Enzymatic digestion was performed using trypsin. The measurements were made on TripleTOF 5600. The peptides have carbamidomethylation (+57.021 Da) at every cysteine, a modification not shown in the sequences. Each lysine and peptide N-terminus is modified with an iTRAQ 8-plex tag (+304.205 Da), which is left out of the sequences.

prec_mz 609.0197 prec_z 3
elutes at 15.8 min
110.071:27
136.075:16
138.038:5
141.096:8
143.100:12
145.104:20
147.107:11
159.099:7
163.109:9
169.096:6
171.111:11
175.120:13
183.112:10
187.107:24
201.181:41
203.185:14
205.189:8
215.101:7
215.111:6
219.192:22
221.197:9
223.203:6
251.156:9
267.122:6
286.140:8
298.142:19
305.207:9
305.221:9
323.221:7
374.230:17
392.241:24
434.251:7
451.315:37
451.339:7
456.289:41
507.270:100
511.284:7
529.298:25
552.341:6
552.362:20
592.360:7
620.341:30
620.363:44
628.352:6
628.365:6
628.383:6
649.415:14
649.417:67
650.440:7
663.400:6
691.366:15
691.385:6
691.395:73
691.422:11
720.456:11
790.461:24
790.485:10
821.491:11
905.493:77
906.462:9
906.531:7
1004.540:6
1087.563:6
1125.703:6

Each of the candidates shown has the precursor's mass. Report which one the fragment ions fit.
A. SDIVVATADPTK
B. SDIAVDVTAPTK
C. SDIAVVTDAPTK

Candidate B: SDIAVDVTAPTK.

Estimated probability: 0.99
Peak assignments: b2 = 507.270, b6 = 905.493, b4 = 691.395, y3 = 649.417, b3 = 620.363, y1 = 451.315, b1 = 392.241, internal VD-28 = 187.107, b5 = 790.461, y2 = 552.362, y5 = 821.491, y4 = 720.456, internal AV = 171.111, internal AVD = 286.140, internal VD = 215.101, a3 = 592.360, b7 = 1004.540, a4 = 663.400, internal AP = 169.096